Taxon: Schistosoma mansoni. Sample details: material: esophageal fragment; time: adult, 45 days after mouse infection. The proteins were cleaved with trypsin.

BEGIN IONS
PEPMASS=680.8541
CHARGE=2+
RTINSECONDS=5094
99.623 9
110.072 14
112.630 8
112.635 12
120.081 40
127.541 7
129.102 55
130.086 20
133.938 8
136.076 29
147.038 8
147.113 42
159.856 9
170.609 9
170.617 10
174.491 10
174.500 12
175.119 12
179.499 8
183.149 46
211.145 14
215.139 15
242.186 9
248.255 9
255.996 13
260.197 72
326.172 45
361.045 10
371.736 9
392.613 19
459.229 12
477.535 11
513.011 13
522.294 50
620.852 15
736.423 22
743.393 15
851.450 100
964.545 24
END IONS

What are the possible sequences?
* (-17.03)-QTSPLDTIFDIK, firm

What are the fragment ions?
851.450: y7
260.197: y2
129.102: y1-H2O
522.294: y4
183.149: int(PL-CO)
326.172: int(PLD)
147.113: y1
120.081: imm F
964.545: y8
736.423: y6
130.086: y1-NH3
215.139: int(TI)
211.145: int(PL)
242.186: y2-H2O

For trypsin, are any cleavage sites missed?
No, none.

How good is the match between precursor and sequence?
The calculated m/z comes out at 680.8534, for an error of +1.1 ppm.

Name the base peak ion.
m/z 851.450 is labelled y7, which refers to the last 7 residues (DTIFDIK), charge 1+.